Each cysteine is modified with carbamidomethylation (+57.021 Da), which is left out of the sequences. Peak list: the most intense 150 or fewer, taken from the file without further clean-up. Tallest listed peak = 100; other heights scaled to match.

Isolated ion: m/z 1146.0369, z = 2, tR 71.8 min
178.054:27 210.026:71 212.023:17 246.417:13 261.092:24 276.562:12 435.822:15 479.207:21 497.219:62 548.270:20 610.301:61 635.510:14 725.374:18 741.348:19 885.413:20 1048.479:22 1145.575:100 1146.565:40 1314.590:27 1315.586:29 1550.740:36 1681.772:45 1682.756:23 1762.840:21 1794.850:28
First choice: EMVHLMGSSASLGEKGEGNTEK (strong)
Mods: none
Monoisotopic mass: 2290.0569 Da
Mass error: +1.0 ppm
Protein match: Uncharacterized protein (LtaPh_1706900, A0A640KEJ8)
Species: Leishmania tarentolae
Annotated peaks: 261.092 (b2+) | 479.207 (b4-H2O+) | 497.219 (b4+) | 548.270 (y5+) | 610.301 (b5+) | 741.348 (b6+) | 885.413 (b8+) | 1048.479 (y10+) | 1550.740 (y16+) | 1681.772 (y17+) | 1794.850 (y18+)

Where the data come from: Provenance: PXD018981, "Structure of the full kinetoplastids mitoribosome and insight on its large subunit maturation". The study's record names Leishmania tarentolae and Trypanosoma cruzi cruzi. enzyme=trypsin. Acquisition: HCD on Q Exactive.